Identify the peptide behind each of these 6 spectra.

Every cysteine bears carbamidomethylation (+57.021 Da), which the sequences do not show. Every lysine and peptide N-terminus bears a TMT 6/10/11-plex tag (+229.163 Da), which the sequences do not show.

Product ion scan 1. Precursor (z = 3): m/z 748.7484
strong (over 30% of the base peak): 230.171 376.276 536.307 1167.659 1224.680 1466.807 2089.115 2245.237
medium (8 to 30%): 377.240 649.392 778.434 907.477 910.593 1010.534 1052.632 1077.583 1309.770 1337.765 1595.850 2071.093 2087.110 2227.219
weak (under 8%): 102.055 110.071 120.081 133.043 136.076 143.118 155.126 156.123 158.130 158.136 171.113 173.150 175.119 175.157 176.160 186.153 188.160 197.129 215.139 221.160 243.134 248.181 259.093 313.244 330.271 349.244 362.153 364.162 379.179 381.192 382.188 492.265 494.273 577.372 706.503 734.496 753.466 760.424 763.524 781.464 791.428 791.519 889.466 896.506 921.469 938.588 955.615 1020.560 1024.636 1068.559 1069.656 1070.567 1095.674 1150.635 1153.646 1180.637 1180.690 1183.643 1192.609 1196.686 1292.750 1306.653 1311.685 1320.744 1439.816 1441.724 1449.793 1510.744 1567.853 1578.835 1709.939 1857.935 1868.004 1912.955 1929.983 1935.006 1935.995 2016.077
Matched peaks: 102.055 -> immonium E; 120.081 -> immonium F; 133.043 -> immonium C(cam); 143.118 -> GL-CO internal; 171.113 -> GL internal; 215.139 -> LE-CO internal; 230.171 -> tag ion; 243.134 -> LE internal; 259.093 -> EE internal; 349.244 -> a1; 376.276 -> y1; 377.240 -> b1; 536.307 -> y2; 649.392 -> y3; 706.503 -> a2; 734.496 -> b2; 760.424 -> y4-H2O; 763.524 -> a3; 778.434 -> y4; 791.519 -> b3; 889.466 -> y5-H2O; 907.477 -> y5; 910.593 -> a4; 938.588 -> b4; 1020.560 -> y6; 1024.636 -> a5; 1052.632 -> b5; 1077.583 -> y7; 1150.635 -> b6-NH3; 1167.659 -> b6; 1192.609 -> y8; 1196.686 -> a7; 1224.680 -> b7; 1306.653 -> y9; 1309.770 -> a8; 1320.744 -> b8-NH3; 1337.765 -> b8; 1449.793 -> b9-NH3; 1466.807 -> b9; 1510.744 -> y11; 1567.853 -> a10; 1578.835 -> b10-NH3; 1595.850 -> b10; 1868.004 -> y12
Best hit: FKGFNDGLEELCK
Confidence in the match: confident, 99%
Not ruled out: -
Molecular formula: C93[13C]12H165N20[15N]3O28S | Matched intensity: 70% | Backbone bonds with an ion: 12 of 12 | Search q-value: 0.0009 | Protein match: Exocyst complex component 7 (EXOC7, Q9UPT5) | Observed mass: 2243.223 Da

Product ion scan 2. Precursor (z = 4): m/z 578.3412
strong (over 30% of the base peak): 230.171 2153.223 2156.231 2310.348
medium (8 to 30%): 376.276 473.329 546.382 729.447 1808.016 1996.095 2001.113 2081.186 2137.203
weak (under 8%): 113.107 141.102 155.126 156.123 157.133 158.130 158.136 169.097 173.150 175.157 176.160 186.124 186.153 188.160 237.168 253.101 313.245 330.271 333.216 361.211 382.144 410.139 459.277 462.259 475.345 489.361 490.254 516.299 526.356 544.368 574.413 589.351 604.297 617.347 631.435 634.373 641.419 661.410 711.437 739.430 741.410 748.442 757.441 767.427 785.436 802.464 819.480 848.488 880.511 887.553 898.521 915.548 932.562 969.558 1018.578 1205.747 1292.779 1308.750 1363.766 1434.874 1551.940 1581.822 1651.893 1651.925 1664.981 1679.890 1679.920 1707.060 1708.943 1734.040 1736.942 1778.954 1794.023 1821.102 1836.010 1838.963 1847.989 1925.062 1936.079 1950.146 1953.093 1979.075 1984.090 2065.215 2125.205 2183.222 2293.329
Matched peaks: 230.171 -> tag ion; 333.216 -> a1; 361.211 -> b1; 376.276 -> y1; 462.259 -> a2; 475.345 -> y2; 490.254 -> b2; 574.413 -> y3; 604.297 -> b3; 631.435 -> y4; 848.488 -> y6; 1018.578 -> b5; 1205.747 -> y7; 1292.779 -> y8; 1651.925 -> a9; 1679.920 -> b9; 1707.060 -> y10; 1708.943 -> a10; 1736.942 -> b10; 1808.016 -> a11; 1821.102 -> y11; 1836.010 -> b11; 1950.146 -> y12; 2310.348 -> p
Best hit: MENGKSKGCGVVK
Confidence in the match: probable, 90%
Not ruled out: -
Molecular formula: C88[13C]16H180N22[15N]4O27S2 | Matched intensity: 35% | Backbone bonds with an ion: 10 of 12 | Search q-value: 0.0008 | Protein match: Heterogeneous nuclear ribonucleoprotein M (HNRNPM, P52272) | Observed mass: 2309.336 Da

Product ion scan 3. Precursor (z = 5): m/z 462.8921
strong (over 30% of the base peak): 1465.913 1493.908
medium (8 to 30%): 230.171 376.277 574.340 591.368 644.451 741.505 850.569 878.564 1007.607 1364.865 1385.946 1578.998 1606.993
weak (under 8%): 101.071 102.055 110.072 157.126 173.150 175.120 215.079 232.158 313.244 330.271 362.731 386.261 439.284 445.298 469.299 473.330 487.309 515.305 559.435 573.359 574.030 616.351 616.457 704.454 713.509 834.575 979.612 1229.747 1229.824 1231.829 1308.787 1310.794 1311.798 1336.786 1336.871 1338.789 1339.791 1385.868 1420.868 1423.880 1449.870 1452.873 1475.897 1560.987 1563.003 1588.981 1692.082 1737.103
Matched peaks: 101.071 -> immonium Q; 102.055 -> immonium E; 110.072 -> immonium H; 230.171 -> tag ion; 232.158 -> y2²⁺; 376.277 -> y1; 445.298 -> y2-H2O; 469.299 -> EK-H2O internal; 487.309 -> EK internal; 559.435 -> a1; 573.359 -> y3-H2O; 574.030 -> b9³⁺; 574.340 -> y3-NH3; 591.368 -> y3; 616.351 -> EKE internal; 616.457 -> a2; 644.451 -> b2; 704.454 -> y4; 713.509 -> a3; 741.505 -> b3; 850.569 -> a4; 878.564 -> b4; 979.612 -> a5; 1007.607 -> b5; 1336.871 -> a6; 1364.865 -> b6; 1465.913 -> a7; 1475.897 -> b7-H2O; 1493.908 -> b7; 1578.998 -> a8; 1588.981 -> b8-H2O; 1606.993 -> b8
Best hit: KGPHEKELLQSK
Confidence in the match: confident, 99%
Not ruled out: -
Molecular formula: C93[13C]16H184N22[15N]4O27 | Matched intensity: 86% | Backbone bonds with an ion: 10 of 11 | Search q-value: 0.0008 | Protein match: Cytoskeleton-associated protein 2 (CKAP2, Q8WWK9) | Observed mass: 2309.424 Da

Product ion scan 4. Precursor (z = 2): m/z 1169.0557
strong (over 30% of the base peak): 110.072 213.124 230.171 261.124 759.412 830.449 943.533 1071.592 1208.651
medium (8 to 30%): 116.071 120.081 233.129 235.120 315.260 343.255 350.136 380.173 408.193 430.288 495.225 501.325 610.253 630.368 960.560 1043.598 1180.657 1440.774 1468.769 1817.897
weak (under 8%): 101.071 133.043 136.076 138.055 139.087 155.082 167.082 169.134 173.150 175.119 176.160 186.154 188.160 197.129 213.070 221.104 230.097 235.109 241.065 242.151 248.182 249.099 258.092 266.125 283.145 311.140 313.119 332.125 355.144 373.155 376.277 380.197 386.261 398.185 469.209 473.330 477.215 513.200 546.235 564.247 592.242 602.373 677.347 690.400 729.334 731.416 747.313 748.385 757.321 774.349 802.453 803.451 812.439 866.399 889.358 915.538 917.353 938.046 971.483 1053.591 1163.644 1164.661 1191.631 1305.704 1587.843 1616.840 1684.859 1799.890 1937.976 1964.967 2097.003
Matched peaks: 101.071 -> immonium Q; 110.072 -> immonium H; 116.071 -> y1; 120.081 -> immonium F; 133.043 -> immonium C(cam); 136.076 -> immonium Y; 213.124 -> y2; 230.097 -> CP-CO internal; 230.171 -> tag ion; 233.129 -> PY-CO internal; 235.109 -> FS internal; 235.120 -> HP internal; 242.151 -> LQ internal; 258.092 -> CP internal; 261.124 -> PY internal; 266.125 -> QH internal; 283.145 -> YF-CO internal; 311.140 -> YF internal; 315.260 -> a1; 332.125 -> FSD-H2O internal; 343.255 -> b1; 350.136 -> FSD internal; 355.144 -> y3-H2O; 373.155 -> y3; 398.185 -> HPY internal; 408.193 -> PYF internal; 430.288 -> b2; 473.330 -> a3; 495.225 -> PYFS internal; 501.325 -> b3; 513.200 -> YFSD internal; 602.373 -> a4; 610.253 -> PYFSD internal; 630.368 -> b4; 731.416 -> a5; 757.321 -> PYFSDF internal; 759.412 -> b5; 802.453 -> a6; 812.439 -> b6-H2O; 830.449 -> b6; 915.538 -> a7; 943.533 -> b7; 1043.598 -> a8; 1053.591 -> b8-H2O; 1071.592 -> b8; 1180.657 -> a9; 1191.631 -> b9-NH3; 1208.651 -> b9; 1305.704 -> b10; 1440.774 -> a11; 1468.769 -> b11; 1684.859 -> b13-H2O; 1799.890 -> b14-H2O; 1817.897 -> b14; 1964.967 -> b15
Best hit: ISAEEALQHPYFSDFCPP
Confidence in the match: confident, 99%
Not ruled out: -
Molecular formula: C104[13C]4H154N23[15N]O32S | Matched intensity: 83% | Backbone bonds with an ion: 15 of 17 | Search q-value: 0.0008 | Protein match: Cyclin-dependent kinase 5 (CDK5, Q00535) | Observed mass: 2336.097 Da

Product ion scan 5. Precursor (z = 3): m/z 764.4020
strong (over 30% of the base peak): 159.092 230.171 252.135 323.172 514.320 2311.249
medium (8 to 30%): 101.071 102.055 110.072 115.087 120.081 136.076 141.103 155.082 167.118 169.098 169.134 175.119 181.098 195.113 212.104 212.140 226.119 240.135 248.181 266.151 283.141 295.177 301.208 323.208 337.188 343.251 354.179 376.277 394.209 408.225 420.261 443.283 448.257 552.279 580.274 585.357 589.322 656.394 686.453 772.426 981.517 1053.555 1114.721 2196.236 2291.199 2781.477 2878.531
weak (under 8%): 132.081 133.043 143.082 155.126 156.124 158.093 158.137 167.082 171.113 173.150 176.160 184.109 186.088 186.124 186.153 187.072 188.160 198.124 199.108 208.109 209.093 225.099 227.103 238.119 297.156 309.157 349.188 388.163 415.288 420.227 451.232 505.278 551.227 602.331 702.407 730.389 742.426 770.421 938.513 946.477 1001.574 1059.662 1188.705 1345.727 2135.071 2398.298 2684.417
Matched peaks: 102.055 -> immonium E; 133.043 -> immonium C(cam); 158.093 -> y1-NH3; 159.092 -> immonium W; 175.119 -> y1; 230.171 -> tag ion; 343.251 -> b1; 589.322 -> b3; 686.453 -> y4; 702.407 -> b4; 946.477 -> b6; 1001.574 -> y6; 1345.727 -> y9; 2291.199 -> p
Best hit: LMDLEDCALWEGKPR
Confidence in the match: probable, 90%
Not ruled out: -
Molecular formula: C95[13C]8H165N23[15N]2O29S2 | Matched intensity: 18% | Backbone bonds with an ion: 7 of 14 | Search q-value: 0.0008 | Protein match: MAX gene-associated protein (MGA, Q8IWI9) | Observed mass: 2290.184 Da

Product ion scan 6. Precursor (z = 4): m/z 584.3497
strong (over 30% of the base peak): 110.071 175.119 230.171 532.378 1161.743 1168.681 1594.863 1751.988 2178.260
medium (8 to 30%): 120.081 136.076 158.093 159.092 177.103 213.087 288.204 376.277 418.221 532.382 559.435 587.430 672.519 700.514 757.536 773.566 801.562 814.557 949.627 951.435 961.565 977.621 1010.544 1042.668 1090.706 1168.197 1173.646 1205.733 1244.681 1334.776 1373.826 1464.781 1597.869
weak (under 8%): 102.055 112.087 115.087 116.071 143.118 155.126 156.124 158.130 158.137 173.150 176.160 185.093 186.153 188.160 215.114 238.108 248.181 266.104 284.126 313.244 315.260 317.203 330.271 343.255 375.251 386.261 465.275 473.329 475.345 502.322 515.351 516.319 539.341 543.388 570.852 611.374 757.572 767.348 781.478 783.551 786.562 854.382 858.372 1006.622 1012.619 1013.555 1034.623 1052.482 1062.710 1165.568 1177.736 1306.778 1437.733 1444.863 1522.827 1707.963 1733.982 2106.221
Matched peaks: 112.087 -> immonium R-NH3; 136.076 -> immonium Y; 158.093 -> y1-NH3; 175.119 -> y1; 230.171 -> tag ion; 284.126 -> APD internal; 315.260 -> a1; 343.255 -> b1; 515.351 -> y2-NH3; 532.378 -> y2; 672.519 -> a2; 700.514 -> b2; 786.562 -> a3; 814.557 -> b3; 949.627 -> a4; 961.565 -> y7; 977.621 -> b4; 1062.710 -> a5; 1090.706 -> b5; 1161.743 -> b6; 1173.646 -> y9; 1244.681 -> y10; 1373.826 -> b8; 1444.863 -> b9
Best hit: LKNYLAPDATAADKR
Confidence in the match: confident, 99%
Not ruled out: -
Molecular formula: C96[13C]12H179N24[15N]3O29 | Matched intensity: 39% | Backbone bonds with an ion: 10 of 14 | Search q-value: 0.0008 | Protein match: AF4/FMR2 family member 4 (AFF4, Q9UHB7) | Observed mass: 2333.370 Da

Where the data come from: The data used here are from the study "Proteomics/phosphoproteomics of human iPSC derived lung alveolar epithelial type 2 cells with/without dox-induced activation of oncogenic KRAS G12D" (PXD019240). The sample comes from Homo sapiens. Proteins were subjected to digestion with trypsin. Which instrument? Q Exactive HF-X. Fragments with a clear isotope pattern were recalculated as singly charged ions.